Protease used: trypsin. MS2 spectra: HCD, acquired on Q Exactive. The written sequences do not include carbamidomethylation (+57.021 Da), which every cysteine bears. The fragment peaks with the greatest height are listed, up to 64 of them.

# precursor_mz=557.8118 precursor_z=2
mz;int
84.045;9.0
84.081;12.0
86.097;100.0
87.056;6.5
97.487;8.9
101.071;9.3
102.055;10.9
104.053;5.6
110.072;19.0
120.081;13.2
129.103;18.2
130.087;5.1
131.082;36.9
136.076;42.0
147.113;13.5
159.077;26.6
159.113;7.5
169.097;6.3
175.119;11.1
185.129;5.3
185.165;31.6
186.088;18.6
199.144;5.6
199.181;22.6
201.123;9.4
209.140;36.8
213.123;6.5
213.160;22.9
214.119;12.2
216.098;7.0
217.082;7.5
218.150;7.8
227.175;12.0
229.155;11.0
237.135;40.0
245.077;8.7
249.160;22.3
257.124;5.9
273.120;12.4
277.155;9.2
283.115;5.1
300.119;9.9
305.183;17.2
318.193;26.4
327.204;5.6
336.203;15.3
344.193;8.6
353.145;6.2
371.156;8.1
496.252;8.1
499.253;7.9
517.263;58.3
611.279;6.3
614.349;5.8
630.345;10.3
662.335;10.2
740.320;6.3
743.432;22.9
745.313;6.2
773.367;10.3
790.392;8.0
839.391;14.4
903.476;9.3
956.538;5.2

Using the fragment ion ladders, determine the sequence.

The precursor ion (m/z 557.8118, charge 2+) has a neutral mass of 1113.609 Da.

y series from the C-terminal end, starting value H2O + H+ (19.018):
y1 147.113: +128.095 = K
y2 218.150: +71.037 = A
y3 305.183: +87.033 = S
y5 517.263: +212.080 = a gap, perhaps D + P
y6 630.345: +113.082 = L/I
y7 743.432: +113.087 = L/I
y? 956.538: +213.106 = a gap, perhaps G + R, or N + V
From the final y ion to the full peptide (MH+): 158.08 = a gap, perhaps A + S, or G + T

b-ion ladder, read starting at the N-terminus, from a single proton (1.007):
b2 159.077: +158.070 = a gap, perhaps A + S, or G + T
b3 216.098: +57.021 = G
b4 273.120: +57.022 = G

The complement of y 743.432 lies 99.07 from b 273.120: V

Reading, N- to C-terminus: <158.070>GGVLL<212.080>SAK (unresolved stretches are given as masses). Each L may be isoleucine.

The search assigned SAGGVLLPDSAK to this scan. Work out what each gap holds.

158.070 = SA (calculated 158.069)
212.080 = PD (calculated 212.080)
The peptide's calculated mass is 1113.603 Da.

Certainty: near certain, 99%
Peak identities: y1 at 147.113, y2 at 218.150, y3 at 305.183, y5 at 517.263, y6 at 630.345, y7 at 743.432, y10 at 956.538, b2 at 159.077, b3 at 216.098, b4 at 273.120, y1-H2O at 129.103, y1-NH3 at 130.087, y2-NH3 at 201.123, y5-H2O at 499.253, a2 at 131.082, internal-AGG at 186.088, internal-GGV at 214.119, internal-PDS at 300.119, internal-GGVL at 327.204, internal-PDSA at 371.156, immonium K-NH3 at 84.081, immonium L/I at 86.097